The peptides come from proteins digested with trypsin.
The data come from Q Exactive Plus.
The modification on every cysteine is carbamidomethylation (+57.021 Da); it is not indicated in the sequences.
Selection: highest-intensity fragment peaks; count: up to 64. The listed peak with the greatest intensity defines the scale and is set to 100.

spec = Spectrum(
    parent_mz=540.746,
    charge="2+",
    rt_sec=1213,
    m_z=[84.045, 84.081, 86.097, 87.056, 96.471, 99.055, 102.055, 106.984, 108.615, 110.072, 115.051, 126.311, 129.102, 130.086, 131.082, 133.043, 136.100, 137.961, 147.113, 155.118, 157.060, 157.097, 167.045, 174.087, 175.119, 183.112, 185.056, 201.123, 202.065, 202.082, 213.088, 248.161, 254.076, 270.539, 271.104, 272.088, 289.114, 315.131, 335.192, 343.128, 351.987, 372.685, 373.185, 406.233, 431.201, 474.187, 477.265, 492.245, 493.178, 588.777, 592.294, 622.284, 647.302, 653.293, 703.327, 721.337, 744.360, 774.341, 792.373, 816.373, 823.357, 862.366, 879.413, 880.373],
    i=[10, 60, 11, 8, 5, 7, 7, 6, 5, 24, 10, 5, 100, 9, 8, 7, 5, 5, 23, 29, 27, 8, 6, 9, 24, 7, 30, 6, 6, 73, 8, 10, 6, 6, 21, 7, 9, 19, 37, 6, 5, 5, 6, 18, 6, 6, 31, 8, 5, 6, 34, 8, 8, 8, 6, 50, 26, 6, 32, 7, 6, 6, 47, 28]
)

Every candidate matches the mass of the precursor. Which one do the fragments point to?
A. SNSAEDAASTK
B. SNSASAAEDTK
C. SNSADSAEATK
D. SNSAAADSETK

Answer: A
Matched b and y fragment ions: 11 for A, 7 for B, 7 for C and 7 for D.

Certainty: 0.99
Ion assignments: {"84.05": "imm(E-H2O)", "84.08": "imm(K-NH3)", "87.06": "imm(N)", "102.06": "imm(E)", "129.10": "y1-H2O", "130.09": "y1-NH3", "147.11": "y1", "174.09": "a2", "185.06": "b2-NH3", "202.08": "b2", "248.16": "y2", "271.10": "b3-H2O", "272.09": "b3-NH3", "289.11": "b3", "335.19": "y3", "343.13": "b4-NH3", "406.23": "y4", "431.20": "y9-H2O 2+", "477.27": "y5", "592.29": "y6", "703.33": "y7-H2O", "721.34": "y7", "792.37": "y8", "879.41": "y9"}